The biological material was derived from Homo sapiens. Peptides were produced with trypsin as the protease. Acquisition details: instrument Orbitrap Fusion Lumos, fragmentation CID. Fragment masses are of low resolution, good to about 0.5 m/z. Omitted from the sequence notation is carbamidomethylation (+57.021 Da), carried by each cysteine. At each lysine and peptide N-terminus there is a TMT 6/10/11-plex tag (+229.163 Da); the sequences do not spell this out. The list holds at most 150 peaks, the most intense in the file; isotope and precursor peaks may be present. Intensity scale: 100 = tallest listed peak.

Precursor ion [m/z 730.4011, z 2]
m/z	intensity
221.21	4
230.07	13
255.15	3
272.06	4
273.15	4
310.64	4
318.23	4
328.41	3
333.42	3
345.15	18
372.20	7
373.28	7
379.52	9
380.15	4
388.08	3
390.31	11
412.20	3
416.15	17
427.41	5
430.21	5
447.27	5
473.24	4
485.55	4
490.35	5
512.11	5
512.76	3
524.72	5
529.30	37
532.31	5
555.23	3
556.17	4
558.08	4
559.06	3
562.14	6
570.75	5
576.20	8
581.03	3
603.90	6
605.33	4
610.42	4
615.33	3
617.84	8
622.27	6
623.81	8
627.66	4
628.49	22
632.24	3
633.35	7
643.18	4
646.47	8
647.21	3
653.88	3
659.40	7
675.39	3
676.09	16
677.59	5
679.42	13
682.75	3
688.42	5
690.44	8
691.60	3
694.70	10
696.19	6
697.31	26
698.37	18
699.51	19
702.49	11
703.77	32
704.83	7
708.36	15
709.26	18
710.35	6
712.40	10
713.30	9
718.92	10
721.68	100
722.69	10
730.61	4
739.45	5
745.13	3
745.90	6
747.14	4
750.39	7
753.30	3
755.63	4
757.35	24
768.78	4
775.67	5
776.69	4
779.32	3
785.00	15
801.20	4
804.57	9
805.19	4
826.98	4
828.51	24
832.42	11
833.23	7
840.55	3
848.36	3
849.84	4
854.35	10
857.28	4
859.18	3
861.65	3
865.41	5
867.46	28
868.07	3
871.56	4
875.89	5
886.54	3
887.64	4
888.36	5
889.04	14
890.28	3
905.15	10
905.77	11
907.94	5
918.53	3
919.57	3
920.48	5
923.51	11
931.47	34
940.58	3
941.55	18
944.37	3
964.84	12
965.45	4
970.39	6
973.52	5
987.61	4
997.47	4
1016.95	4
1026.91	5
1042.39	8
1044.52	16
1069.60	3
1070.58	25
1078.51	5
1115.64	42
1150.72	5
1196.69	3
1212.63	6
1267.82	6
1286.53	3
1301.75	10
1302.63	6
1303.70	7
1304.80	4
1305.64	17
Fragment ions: b1 (345.15); y3-H2O (372.20); y3 (390.31); b2 (416.15); b3 (529.30); b4-H2O (610.42); y5-NH3 (615.33); b4 (628.49); y5 (632.24); precursor-H2O++ (721.68); b5-H2O (739.45); b5 (757.35); b6 (828.51); y7 (832.42); y7 isotope (833.23); b7-H2O (923.51); y8 (931.47); b7 (941.55); y9 (1044.52); b8 (1070.58); y10 (1115.64)
Hits: {"DAIVEALETNR": "99%"}
Formula: C59[13C]4H107N16[15N]O22
Share of listed intensity explained: 34%
Cleavages seen: 8 of 10
Precursor neutral mass: 1458.788 Da